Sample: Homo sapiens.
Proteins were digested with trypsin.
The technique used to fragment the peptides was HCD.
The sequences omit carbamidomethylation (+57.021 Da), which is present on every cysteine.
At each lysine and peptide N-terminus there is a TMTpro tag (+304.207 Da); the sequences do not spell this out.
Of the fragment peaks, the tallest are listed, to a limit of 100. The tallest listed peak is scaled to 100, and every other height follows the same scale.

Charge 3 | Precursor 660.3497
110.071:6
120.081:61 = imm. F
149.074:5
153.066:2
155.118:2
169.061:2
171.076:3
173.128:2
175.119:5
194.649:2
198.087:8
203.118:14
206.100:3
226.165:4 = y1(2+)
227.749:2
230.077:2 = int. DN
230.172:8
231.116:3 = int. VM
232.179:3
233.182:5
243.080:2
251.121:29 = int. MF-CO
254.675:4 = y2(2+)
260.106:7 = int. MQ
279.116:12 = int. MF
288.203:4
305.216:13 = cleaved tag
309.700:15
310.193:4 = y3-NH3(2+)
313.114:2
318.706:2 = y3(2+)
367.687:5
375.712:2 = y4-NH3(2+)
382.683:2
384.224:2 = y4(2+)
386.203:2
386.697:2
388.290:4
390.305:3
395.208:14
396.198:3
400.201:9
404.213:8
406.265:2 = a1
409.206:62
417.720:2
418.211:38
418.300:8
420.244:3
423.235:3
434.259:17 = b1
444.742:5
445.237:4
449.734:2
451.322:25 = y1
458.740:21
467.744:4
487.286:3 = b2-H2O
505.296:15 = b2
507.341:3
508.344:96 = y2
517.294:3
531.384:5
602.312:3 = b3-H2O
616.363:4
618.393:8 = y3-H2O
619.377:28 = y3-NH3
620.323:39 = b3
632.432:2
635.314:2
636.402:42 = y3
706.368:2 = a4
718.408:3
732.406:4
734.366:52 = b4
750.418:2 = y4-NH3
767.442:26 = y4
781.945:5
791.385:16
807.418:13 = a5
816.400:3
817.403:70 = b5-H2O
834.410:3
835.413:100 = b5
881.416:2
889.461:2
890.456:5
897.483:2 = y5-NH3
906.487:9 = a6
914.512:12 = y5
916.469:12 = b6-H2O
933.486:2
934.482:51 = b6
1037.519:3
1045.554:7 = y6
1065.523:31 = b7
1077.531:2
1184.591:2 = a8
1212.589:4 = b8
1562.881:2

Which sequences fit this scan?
{"EADNTVMFMQGK": "99%"}

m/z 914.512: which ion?
The signal at m/z 914.512 is annotated y5: the last 5 residues (FMQGK), charge 1+.

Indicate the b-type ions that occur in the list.
b1, b2, b3, b4, b5, b6, b7 and b8.